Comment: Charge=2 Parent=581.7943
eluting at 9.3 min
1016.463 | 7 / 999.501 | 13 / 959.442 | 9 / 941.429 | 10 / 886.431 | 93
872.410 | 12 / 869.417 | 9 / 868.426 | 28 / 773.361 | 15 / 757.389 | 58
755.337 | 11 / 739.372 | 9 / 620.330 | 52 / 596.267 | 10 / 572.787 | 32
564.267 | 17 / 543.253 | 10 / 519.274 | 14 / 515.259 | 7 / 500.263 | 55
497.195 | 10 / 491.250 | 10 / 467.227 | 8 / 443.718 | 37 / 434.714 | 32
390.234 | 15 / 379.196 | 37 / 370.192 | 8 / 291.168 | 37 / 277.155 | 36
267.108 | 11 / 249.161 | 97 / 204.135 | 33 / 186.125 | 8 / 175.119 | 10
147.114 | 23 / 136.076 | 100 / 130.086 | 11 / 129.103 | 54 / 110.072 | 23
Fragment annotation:
y1 +K: 147.11
y2 +G: 204.14
y3 +S: 291.17
y4 +V: 390.23
y5 +E: 519.27
y6 +T: 620.33
y7 +H: 757.39
y7++: 379.20
y8 +E: 886.43
y8++: 443.72
y9 +L: 999.50
y9++: 500.26
b2 +YL: 277.16
b4 +EH: 543.25
b6 +TE: 773.36
b7 +V: 872.41
b8 +S: 959.44
b9 +G: 1016.46
y1-H2O: 129.10
y1-NH3: 130.09
y2-H2O: 186.13
y7-H2O: 739.37
y7-H2O++: 370.19
y8-H2O: 868.43
y8-NH3: 869.42
y8-H2O++: 434.71
y9-H2O++: 491.25
b6-H2O: 755.34
b8-H2O: 941.43
a2: 249.16
a4: 515.26
prec-H2O++: 572.79
EH internal: 267.11
HTEV internal: 467.23
immonium H: 110.07
immonium Y: 136.08
Proposed peptide: YLEHTEVSGK
How sure: very strong, 99%
Elemental formula: C51H79N13O18; Bond coverage: 9 of 9; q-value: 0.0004; From protein: ATP-binding protein (SAMN02745219_01082, A0A1M6E0A6); Cleavage: one end was not made by the enzyme; Residues the ladder does not order: none

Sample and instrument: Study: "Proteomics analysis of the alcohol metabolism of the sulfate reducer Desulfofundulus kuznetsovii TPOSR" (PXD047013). The sample derives from Desulfofundulus sp. TPOSR. Conditions of this sample: strain: TPOSR (DSM 110707); genome: GCF_011393055.1; material: cells; time: mid-exponential phase. Digested with trypsin. MS2 spectra: HCD, acquired on Orbitrap Exploris 480.